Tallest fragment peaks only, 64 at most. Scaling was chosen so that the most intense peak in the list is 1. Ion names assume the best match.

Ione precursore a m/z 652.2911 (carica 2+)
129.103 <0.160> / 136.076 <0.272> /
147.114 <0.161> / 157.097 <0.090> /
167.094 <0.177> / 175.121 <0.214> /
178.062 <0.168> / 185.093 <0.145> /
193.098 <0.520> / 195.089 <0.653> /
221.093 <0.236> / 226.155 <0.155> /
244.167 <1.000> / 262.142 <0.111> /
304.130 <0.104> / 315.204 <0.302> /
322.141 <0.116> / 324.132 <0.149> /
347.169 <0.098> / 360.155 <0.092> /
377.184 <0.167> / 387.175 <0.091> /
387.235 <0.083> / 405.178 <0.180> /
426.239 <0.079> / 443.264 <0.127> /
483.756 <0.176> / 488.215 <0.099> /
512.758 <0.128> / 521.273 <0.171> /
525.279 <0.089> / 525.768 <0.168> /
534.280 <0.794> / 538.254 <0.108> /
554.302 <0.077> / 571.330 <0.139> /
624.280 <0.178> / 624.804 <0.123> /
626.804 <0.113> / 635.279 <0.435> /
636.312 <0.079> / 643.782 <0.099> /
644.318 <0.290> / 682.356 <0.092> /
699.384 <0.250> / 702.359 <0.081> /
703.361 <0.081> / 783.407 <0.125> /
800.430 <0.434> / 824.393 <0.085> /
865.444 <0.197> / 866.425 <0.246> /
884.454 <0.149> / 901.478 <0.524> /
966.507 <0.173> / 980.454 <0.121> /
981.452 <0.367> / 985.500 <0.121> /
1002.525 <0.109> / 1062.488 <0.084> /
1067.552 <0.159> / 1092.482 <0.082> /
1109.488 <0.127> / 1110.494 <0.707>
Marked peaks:
175.121 → y1
347.169 → y3
702.359 → y6
980.454 → y8
1109.488 → y9
195.089 → b2
324.132 → b3
1092.482 → y9-NH3
167.094 → a2
643.782 → p-NH3^2
136.076 → Y immonium
Potential peptides:
1) GHEDYQQVGDR [secure]
Modified residues: none; Precursor mass error: +6.7 ppm; Cleavages seen: 5 of 10; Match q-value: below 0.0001; Precursor neutral mass: 1302.568 Da

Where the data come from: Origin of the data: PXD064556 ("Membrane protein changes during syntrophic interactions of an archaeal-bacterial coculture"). The study's record names Nitratidesulfovibrio vulgaris str. Hildenborough and Methanococcus maripaludis S2. The study examines how membrane proteins change when the methanogenic archaeon Methanococcus maripaludis grows in syntrophic coculture with the bacterium Desulfovibrio vulgaris. Monocultures of each partner and cocultures were grown anaerobically in CCMA medium to stationary phase, in 5 biological replicates each, and analysed by label-free proteomics. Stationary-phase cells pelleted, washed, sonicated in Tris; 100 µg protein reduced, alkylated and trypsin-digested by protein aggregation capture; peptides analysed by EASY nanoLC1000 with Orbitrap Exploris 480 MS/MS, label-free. Conditions of this sample: material: whole cells; medium: CCMA medium, anaerobic, 37 °C; time: stationary phase. Proteins were subjected to digestion with trypsin. The measurements used Orbitrap Exploris 480 as the mass spectrometer and HCD for fragmentation.